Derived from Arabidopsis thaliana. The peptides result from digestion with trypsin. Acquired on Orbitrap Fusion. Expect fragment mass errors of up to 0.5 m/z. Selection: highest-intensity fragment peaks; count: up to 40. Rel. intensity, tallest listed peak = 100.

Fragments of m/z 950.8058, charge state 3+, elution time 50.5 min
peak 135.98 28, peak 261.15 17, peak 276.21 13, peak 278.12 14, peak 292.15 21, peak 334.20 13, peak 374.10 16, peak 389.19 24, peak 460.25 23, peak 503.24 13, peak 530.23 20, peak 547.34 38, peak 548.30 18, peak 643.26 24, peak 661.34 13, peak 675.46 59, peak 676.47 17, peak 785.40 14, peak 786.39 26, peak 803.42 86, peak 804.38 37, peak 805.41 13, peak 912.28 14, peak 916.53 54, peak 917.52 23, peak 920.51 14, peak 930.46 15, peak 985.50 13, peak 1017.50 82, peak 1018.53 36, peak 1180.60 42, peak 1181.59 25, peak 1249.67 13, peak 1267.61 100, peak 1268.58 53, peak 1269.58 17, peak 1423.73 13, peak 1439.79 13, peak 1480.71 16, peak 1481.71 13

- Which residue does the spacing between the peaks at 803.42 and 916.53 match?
  The step is 113.11; leucine or isoleucine (L/I) has residue mass 113.08 and matches it.

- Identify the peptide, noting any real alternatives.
  ESAPYLSTVC(cam)VYGGVSYTIQQSALTR
P(correct): 99%
Runners-up: none

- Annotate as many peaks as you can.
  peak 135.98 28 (Imm-Y), peak 261.15 17 (n/a), peak 276.21 13 (y2), peak 278.12 14 (n/a), peak 292.15 21 (n/a), peak 334.20 13 (n/a), peak 374.10 16 (n/a), peak 389.19 24 (y3), peak 460.25 23 (y4), peak 503.24 13 (n/a), peak 530.23 20 (b5-18 or y5-17), peak 547.34 38 (y5), peak 548.30 18 (n/a), peak 643.26 24 (b6-18), peak 661.34 13 (b6), peak 675.46 59 (y6), peak 676.47 17 (y6 13C), peak 785.40 14 (y7-18), peak 786.39 26 (y7-17), peak 803.42 86 (y7), peak 804.38 37 (y7 13C), peak 805.41 13 (n/a), peak 912.28 14 (n/a), peak 916.53 54 (y8), peak 917.52 23 (n/a), peak 920.51 14 (a9), peak 930.46 15 (b9-18), peak 985.50 13 (n/a), peak 1017.50 82 (y9), peak 1018.53 36 (y9 13C), peak 1180.60 42 (y10), peak 1181.59 25 (y10 13C), peak 1249.67 13 (y11-18), peak 1267.61 100 (y11), peak 1268.58 53 (y11 13C), peak 1269.58 17 (n/a), peak 1423.73 13 (y13), peak 1439.79 13 (n/a), peak 1480.71 16 (y14), peak 1481.71 13 (y14 13C)